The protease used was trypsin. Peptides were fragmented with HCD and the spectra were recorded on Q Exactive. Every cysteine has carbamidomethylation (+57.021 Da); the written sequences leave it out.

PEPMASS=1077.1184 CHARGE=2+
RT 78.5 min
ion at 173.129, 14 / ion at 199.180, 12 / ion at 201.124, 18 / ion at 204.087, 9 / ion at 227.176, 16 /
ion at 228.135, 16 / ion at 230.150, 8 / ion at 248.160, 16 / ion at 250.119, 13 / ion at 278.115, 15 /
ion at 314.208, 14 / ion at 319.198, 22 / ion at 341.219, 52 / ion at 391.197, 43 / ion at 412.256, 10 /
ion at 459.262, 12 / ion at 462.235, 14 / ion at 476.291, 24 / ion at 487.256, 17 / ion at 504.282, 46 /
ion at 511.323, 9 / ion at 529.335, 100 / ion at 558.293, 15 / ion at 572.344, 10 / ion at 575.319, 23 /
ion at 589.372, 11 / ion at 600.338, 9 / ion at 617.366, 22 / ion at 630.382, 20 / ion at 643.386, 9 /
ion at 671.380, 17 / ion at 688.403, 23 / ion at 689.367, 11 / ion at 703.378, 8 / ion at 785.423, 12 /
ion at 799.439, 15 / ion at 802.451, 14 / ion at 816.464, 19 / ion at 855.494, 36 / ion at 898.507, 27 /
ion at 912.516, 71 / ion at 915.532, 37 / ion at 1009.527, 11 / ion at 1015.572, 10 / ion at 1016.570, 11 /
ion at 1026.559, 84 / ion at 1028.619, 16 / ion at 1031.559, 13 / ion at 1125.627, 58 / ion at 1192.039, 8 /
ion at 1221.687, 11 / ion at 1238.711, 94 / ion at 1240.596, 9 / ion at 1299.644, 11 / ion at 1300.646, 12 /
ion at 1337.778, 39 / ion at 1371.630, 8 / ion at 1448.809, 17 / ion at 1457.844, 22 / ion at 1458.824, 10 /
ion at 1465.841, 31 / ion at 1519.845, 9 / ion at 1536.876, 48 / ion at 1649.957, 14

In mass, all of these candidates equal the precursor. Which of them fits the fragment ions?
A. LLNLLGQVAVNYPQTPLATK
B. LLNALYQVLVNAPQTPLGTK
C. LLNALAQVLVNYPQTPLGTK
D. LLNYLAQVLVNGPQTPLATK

Answer: D
The b and y ions that match come to 7 for A, 14 for B, 4 for C and 21 for D.

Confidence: 99%
Marked peaks: 199.18 (a2) | 227.18 (b2) | 228.14 (internal-LN) | 230.15 (y2-H2O) | 248.16 (y2) | 250.12 (internal-NY-CO) | 278.12 (internal-NY) | 319.20 (y3) | 341.22 (b3) | 391.20 (internal-LNY) | 412.26 (internal-LAQV) | 462.24 (internal-NYLA) | 476.29 (a4) | 487.26 (b4-NH3) | 504.28 (b4) | 511.32 (y5-H2O) | 529.34 (y5) | 589.37 (a5) | 600.34 (b5-NH3) | 617.37 (b5) | 630.38 (y6) | 671.38 (b6-NH3) | 688.40 (b6) | 799.44 (b7-NH3) | 816.46 (b7) | 855.49 (y8) | 898.51 (b8-NH3) | 912.52 (y9) | 915.53 (b8) | 1009.53 (y10-NH3) | 1026.56 (y10) | 1028.62 (b9) | 1125.63 (y11) | 1221.69 (y12-NH3) | 1238.71 (y12) | 1337.78 (y13) | 1448.81 (y14-NH3) | 1465.84 (y14) | 1519.85 (y15-NH3) | 1536.88 (y15) | 1649.96 (y16)